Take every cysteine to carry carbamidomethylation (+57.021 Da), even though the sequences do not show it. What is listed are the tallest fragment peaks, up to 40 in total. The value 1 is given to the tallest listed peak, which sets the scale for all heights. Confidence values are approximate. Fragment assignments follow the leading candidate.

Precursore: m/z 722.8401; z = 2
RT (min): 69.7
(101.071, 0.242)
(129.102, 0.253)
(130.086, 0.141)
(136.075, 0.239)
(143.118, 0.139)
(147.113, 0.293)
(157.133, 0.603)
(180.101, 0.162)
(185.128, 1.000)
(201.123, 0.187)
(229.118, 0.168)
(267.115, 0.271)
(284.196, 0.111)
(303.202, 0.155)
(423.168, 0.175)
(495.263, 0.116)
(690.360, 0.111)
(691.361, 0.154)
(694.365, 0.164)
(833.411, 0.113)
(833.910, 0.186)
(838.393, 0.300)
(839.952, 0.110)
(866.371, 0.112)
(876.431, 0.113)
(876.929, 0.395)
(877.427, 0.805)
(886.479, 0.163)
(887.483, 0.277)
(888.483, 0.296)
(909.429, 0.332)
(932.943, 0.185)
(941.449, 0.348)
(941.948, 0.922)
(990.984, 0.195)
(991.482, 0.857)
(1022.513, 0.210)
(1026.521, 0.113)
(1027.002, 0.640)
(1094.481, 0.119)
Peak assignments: y9 (909.429); y8 (838.393); y1 (147.113); a2 (267.115); y1-18 (129.102); Q immonium (101.071); Y immonium (136.075); y10 (1022.513); y2-17 (201.123); b3 (423.168); y1-17 (130.086)
Suggested sequence: MYQLAGFDEATAK
Estimated probability: 90%
Modifications: none; Chemical formula: C64H97N15O21S; Calculated mass: 1443.6704 Da; Explained intensity: 23%; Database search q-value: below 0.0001; Order not fixed by the main ion series: M1-Q3, G6-A12
Likely interfering peptide: IAVESYDDRIDPVGACVGVK/3 at m/z 721.70, with b2 (185.128); b3 (284.196); y3 (303.202); y7 (690.360); y9 (886.479)

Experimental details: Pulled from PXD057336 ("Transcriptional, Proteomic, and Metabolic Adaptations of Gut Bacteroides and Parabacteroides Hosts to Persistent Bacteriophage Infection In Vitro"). Proteins were cut into peptides with trypsin. Precursors were fragmented using HCD; instrument: Orbitrap Exploris 480.